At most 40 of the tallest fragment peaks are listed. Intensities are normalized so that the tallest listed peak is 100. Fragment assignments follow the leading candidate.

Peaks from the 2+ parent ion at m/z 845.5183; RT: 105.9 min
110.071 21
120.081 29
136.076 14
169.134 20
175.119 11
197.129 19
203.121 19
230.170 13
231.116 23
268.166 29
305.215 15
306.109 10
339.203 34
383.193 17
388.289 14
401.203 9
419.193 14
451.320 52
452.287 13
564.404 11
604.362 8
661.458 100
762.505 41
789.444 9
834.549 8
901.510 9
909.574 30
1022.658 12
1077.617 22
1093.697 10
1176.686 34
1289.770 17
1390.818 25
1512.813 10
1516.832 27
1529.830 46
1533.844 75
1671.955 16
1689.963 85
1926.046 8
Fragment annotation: 451.320 -> y1, 564.404 -> y2, 661.458 -> y3, 762.505 -> y4, 909.574 -> y5, 1022.658 -> y6, 1093.697 -> y7, 231.116 -> b2, 203.121 -> a2, 268.166 -> int PVA, 339.203 -> int PVAA, 452.287 -> int PVAAL, 120.081 -> Imm-F, 305.215 -> intact tag
Sequence: MVVPVAALFTPLK[TMTpro]
Assignment confidence: confident, 99%
PTMs: a TMTpro tag on K13
Elemental formula: C75[13C]7H137N15[15N]2O18S
Theoretical neutral mass: 1689.0224 Da
Share of listed intensity explained: 43%
Cleavages seen: 8 of 12
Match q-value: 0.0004
Taxon: Rattus norvegicus
Precursor neutral mass: 1689.022 Da
Order taken from the database: M1-V2, V3-A6

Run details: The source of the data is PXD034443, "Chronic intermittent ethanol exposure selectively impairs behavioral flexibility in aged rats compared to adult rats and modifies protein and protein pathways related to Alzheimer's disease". Source species: Rattus norvegicus. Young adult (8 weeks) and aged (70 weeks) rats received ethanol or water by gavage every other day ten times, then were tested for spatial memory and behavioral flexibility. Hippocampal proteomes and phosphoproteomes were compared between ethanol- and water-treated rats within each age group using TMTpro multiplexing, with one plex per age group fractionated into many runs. The sample: material: hippocampus; time: young adult (8 weeks old at start); tmt mix: ethanol gavage and water gavage rats; fraction: 3. Proteins were proteolysed with trypsin. Data were collected on Q Exactive HF.